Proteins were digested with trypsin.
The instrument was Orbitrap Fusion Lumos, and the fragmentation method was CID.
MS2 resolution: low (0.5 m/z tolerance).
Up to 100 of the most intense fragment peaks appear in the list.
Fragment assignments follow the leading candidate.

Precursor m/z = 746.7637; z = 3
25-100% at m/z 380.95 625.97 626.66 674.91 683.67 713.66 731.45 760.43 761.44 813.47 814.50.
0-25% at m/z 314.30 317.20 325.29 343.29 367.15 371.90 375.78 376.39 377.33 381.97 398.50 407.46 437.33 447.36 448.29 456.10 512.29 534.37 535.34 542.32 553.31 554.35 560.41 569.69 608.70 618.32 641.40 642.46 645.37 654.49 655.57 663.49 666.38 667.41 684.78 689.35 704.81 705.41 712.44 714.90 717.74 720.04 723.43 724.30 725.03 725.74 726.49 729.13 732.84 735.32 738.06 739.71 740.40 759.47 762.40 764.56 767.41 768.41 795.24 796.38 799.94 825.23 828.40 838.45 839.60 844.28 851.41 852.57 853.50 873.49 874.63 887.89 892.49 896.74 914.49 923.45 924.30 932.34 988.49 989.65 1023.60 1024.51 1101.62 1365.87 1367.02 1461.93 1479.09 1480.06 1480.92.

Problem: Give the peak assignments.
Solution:
376.39	y1
447.36	y2
534.37	y3
663.49	y4
760.43	y5
380.95	y5^2
873.49	y6
437.33	y6^2
988.49	y7
1101.62	y8
713.66	y11^2
317.20	b1
542.32	b3
641.40	b4
712.44	b5
813.47	b6
1023.60	b8
512.29	b8^2
625.97	b10^2
1365.87	b11
683.67	b11^2
896.74	b15^2
932.34	b16^2
645.37	y4-H2O
923.45	b16-H2O^2 or b16-NH3^2
377.33	y1 13C
448.29	y2 13C
535.34	y3 13C
761.44	y5 13C
814.50	b6 13C

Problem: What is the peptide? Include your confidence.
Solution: [TMT6plex]-SPQVATPLNLDLPESAK[TMT6plex]
Confidence: 99%
Other candidates: nothing close

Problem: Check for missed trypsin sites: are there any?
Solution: No missed sites.

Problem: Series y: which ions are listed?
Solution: y1, y2, y3, y4, y5, y6, y7, y8 and y11.

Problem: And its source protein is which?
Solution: Proton-coupled amino acid transporter 2 (Slc36a2, Q8BHK3), residues 9 to 25.